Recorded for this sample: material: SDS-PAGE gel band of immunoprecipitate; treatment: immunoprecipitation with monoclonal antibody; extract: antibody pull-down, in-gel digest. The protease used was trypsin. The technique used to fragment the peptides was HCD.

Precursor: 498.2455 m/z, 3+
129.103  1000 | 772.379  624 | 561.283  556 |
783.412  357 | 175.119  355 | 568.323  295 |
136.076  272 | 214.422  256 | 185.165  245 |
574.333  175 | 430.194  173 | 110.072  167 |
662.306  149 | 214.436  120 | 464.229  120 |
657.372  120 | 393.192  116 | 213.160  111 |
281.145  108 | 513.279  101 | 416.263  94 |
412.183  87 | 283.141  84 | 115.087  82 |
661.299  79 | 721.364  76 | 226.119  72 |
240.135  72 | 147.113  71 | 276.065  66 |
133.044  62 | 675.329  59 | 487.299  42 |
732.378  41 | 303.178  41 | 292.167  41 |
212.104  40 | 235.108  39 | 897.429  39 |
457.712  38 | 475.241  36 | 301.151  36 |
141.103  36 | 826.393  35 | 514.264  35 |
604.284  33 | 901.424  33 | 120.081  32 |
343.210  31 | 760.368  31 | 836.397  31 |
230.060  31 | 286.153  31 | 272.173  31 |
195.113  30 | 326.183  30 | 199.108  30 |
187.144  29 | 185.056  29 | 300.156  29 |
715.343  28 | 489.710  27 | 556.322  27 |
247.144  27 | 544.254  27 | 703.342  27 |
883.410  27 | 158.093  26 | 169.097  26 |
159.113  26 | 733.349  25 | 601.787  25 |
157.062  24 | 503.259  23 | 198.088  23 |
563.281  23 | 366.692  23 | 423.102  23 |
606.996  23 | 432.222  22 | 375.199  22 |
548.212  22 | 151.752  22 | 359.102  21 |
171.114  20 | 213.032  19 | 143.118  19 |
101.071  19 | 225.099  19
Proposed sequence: YKGDKEPNPASMR (99%)
Chemical formula: C63H101N19O21S
Monoisotopic mass: 1491.7140 Da
Precursor mass error: +0.4 ppm
Matched intensity: 34%
Cleavages seen: 8 of 12
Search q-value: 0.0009
Neutral mass: 1491.715 Da
Ion assignments: {"y1": 175.12, "y3": 393.19, "y4": 464.23, "y5": 561.28, "y5^2": 281.15, "y6": 675.33, "y7": 772.38, "y8": 901.42, "b2": 292.17, "y1-NH3": 158.09, "y5-NH3": 544.25, "y8-H2O": 883.41, "b6-H2O": 703.34, "internal-NPA": 283.14, "internal-KGD": 301.15, "internal-GDKE": 430.19, "Imm-Y": 136.08}